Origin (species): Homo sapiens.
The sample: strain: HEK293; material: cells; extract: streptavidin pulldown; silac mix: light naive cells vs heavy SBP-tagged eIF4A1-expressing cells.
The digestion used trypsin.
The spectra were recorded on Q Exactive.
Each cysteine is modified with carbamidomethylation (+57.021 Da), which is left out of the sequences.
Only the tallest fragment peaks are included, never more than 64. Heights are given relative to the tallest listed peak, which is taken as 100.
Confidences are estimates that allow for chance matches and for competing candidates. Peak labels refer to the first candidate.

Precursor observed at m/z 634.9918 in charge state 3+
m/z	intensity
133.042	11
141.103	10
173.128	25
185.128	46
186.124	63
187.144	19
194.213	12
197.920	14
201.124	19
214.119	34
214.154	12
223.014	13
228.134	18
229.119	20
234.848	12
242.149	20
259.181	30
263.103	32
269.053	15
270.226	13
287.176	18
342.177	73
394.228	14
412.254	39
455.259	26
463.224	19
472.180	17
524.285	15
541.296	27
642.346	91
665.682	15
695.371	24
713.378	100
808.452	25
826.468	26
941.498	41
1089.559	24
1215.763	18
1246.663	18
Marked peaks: 713.378 y6, 642.346 y5, 342.177 b3, 186.124 a2, 185.128 y1, 941.498 y8, 412.254 y3, 214.119 b2, 263.103 internal FD, 541.296 y4, 826.468 y7, 455.259 b4, 808.452 y7-H2O, 173.128 internal SI-CO, 695.371 y6-H2O, 242.149 internal QI, 229.119 internal DI, 201.124 internal SI, 228.134 internal VQ, 214.154 internal QI-CO, 133.042 Imm-C(cam)
Proposed peptide: NVQICSIFDIATELNR[Label:13C(6)15N(4)]
Match confidence: 99%
Alternatives: none in contention
Elemental formula: C75[13C]6H133N19[15N]4O27S
Precursor error: -0.5 ppm
Protein: Lipoamide acyltransferase component of branched-chain alpha-keto acid dehydrogenase complex, mitochondrial (DBT, P11182)
Location: 361-376
Measured neutral mass: 1901.954 Da